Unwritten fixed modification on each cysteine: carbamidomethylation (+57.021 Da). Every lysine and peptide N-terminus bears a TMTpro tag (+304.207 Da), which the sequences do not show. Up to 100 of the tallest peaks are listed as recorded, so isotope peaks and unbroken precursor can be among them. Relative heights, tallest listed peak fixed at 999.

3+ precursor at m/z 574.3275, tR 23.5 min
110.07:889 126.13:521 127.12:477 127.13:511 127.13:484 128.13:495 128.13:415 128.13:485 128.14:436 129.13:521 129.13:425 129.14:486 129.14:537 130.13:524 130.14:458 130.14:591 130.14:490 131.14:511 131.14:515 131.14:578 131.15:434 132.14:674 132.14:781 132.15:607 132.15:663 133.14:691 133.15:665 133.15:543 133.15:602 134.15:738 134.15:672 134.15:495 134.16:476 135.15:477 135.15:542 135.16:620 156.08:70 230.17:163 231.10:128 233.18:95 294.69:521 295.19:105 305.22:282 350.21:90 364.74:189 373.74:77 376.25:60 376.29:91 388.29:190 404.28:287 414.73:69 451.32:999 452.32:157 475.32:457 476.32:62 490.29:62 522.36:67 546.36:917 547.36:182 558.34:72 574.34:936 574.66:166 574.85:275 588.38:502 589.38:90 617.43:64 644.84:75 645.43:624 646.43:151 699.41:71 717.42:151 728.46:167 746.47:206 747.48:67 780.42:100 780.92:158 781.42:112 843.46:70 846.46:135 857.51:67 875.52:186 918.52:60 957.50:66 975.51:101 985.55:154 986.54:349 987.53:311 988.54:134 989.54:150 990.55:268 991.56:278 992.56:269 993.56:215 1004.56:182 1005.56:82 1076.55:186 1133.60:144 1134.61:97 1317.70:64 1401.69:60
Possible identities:
1. VAAVTEEEHK (0.99)
Mods: only the fixed ones; Elemental formula: C63[13C]14H127N15[15N]4O24; Precursor error: -2.7 ppm; Bond coverage: 9 of 9; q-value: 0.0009; From protein: Cytosolic non-specific dipeptidase (CNDP2, Q96KP4); Neutral mass: 1719.961 Da
Peak annotations: 110.07 = imm(H); 126.13 = tag reporter; 127.12 = tag reporter; 127.13 = tag reporter; 127.13 = tag reporter; 128.13 = tag reporter; 128.13 = tag reporter; 128.13 = tag reporter; 128.14 = tag reporter; 129.13 = tag reporter; 129.13 = tag reporter; 129.14 = tag reporter; 129.14 = tag reporter; 130.13 = tag reporter; 130.14 = tag reporter; 130.14 = tag reporter; 130.14 = tag reporter; 131.14 = tag reporter; 131.14 = tag reporter; 131.14 = tag reporter; 131.15 = tag reporter; 132.14 = tag reporter; 132.14 = tag reporter; 132.15 = tag reporter; 132.15 = tag reporter; 133.14 = tag reporter; 133.15 = tag reporter; 133.15 = tag reporter; 133.15 = tag reporter; 134.15 = tag reporter; 134.15 = tag reporter; 134.15 = tag reporter; 134.16 = tag reporter; 135.15 = tag reporter; 135.15 = tag reporter; 135.16 = tag reporter; 231.10 = int TE; 294.69 = y2(2+); 295.19 = y2(2+) iso1; 305.22 = whole tag; 350.21 = y3-H2O(2+); 376.29 = a1; 404.28 = b1; 414.73 = y4-H2O(2+); 451.32 = y1; 452.32 = y1 iso1; 475.32 = b2; 476.32 = b2 iso1; 546.36 = b3; 547.36 = b3 iso1; 588.38 = y2; 589.38 = y2 iso1; 617.43 = a4; 645.43 = b4; 646.43 = b4 iso1; 699.41 = y3-H2O; 717.42 = y3; 728.46 = b5-H2O; 746.47 = b5; 747.48 = b5 iso1; 846.46 = y4; 857.51 = b6-H2O; 875.52 = b6; 957.50 = y5-H2O; 975.51 = y5; 1004.56 = b7; 1005.56 = b7 iso1; 1076.55 = y6; 1133.60 = b8; 1134.61 = b8 iso1; 1317.70 = y9

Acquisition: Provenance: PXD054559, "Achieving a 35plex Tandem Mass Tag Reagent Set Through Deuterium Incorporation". organism=Homo sapiens. Recorded for this sample: material: cells. Digestion enzyme: trypsin. Spectra were acquired by HCD fragmentation.